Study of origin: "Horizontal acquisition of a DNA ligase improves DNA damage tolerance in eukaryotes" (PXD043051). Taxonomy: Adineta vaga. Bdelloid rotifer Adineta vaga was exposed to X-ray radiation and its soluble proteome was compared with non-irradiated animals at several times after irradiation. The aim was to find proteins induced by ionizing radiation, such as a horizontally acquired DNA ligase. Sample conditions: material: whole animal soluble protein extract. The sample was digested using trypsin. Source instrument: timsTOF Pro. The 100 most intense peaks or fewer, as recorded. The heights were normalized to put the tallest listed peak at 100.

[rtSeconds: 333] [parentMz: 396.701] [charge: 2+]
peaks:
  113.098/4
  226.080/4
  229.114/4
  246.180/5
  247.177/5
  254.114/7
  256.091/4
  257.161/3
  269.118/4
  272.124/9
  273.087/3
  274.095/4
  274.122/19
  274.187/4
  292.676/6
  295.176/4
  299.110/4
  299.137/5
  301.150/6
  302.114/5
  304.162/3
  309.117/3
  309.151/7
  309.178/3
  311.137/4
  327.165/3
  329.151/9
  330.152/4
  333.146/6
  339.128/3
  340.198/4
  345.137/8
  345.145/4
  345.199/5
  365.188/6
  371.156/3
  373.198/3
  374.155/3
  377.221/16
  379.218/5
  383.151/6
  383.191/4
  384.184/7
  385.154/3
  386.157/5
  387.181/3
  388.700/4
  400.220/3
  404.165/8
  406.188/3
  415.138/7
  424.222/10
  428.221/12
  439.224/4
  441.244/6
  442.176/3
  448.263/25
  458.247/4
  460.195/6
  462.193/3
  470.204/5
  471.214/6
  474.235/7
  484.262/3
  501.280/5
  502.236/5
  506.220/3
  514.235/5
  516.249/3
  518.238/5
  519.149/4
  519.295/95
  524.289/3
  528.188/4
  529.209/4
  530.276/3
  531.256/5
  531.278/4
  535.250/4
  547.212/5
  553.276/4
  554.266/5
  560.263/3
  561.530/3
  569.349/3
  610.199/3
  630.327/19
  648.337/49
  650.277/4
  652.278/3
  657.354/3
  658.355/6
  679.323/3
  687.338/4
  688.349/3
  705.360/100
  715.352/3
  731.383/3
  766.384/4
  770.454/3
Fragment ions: y2 +VK (246.180), y3 +M (377.221), y4 +A (448.263), y5 +A (519.295), y6 +E (648.337), y7 +G (705.360), b4 (345.137), b6 +AM (547.212), y6-H2O (630.327), y7-H2O (687.338), b3-H2O (256.091), b6-H2O (529.209), internal EAA-H2O (254.114), internal EAA (272.124), internal AAM (274.122)
Peptide matches:
* SGEAAMVK [0.99]
Calculated monoisotopic mass: 791.3847 Da; Share of listed intensity explained: 50%; Bonds covered: 6 of 7